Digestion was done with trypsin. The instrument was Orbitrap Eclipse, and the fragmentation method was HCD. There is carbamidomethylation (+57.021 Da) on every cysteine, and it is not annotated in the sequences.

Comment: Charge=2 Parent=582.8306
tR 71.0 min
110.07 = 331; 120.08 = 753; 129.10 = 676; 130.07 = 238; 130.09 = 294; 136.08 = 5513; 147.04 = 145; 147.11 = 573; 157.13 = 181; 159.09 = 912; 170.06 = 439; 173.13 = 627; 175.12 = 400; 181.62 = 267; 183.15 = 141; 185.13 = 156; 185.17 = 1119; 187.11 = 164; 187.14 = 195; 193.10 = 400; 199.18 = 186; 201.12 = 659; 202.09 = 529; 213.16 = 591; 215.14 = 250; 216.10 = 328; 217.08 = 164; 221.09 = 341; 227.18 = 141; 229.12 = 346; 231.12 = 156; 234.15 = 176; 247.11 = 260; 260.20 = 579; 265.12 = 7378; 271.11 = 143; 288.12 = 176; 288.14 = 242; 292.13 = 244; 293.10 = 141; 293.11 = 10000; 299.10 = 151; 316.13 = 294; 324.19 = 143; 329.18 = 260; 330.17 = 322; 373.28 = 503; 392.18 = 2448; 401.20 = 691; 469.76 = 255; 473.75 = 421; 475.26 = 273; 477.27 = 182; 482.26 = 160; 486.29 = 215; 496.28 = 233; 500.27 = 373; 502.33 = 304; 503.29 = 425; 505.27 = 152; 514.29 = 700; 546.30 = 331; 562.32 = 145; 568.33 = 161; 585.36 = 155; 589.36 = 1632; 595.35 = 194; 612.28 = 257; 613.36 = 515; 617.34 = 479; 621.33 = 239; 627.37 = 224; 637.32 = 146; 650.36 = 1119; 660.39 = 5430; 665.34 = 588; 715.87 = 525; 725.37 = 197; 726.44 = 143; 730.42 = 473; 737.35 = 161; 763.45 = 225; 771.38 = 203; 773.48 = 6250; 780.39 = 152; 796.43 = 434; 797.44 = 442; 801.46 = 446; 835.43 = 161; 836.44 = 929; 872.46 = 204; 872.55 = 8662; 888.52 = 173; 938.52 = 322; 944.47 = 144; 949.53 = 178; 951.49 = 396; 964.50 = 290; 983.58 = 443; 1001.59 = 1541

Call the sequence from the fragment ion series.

Precursor at m/z 582.8306 and 2+, hence neutral mass 1163.647 Da.

y ladder, read from the C-terminal end, beginning with water plus a proton (19.018):
y1 147.11: +128.09 = K
y2 260.20: +113.09 = L/I
y3 373.28: +113.08 = L/I
y4 502.33: +129.05 = E
y5 589.36: +87.03 = S
y6 660.39: +71.03 = A
y7 773.48: +113.09 = L/I
y8 872.55: +99.07 = V
y9 1001.59: +129.04 = E
Step from the final y ion to the whole peptide (MH+): 163.06 = Y

b series, reading in from the N-terminus, initial value a proton (1.007):
b2 293.11: +292.10 = a gap that could be E + Y
b3 392.18: +99.07 = V
b4 505.27: +113.09 = L/I

The sequence assigned to this spectrum is YEVIASELLK, and its computed mass is 1163.644 Da. Telling L from I takes more than these masses.

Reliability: 0.99
Peak assignments:
mz,ion
293.11,b2+
872.55,y8+
265.12,a2+
773.48,y7+
136.08,imm(Y)
660.39,y6+
392.18,b3+
589.36,y5+
1001.59,y9+
185.17,int(VI-CO)
401.20,int(IASE)
129.10,y1-H2O+
213.16,int(VI)
260.20,y2+
147.11,y1+
373.28,y3+
983.58,y9-H2O+
229.12,int(EV)
330.17,int(SEL)
502.33,y4+
130.09,y1-NH3+
199.18,int(LL-CO)
477.27,a4+
157.13,int(IA-CO)
288.12,int(ASE)
217.08,int(SE)
185.13,int(IA)
505.27,b4+
227.18,int(LL)
Likely co-fragmented peptide: SLQWFGATVR, 2+, precursor 582.81. Ions: y1+ 175.12, b2+ 201.12, b3+ 329.18, y5+ 503.29, y6+ 650.36, y7+ 836.44, y8+ 964.50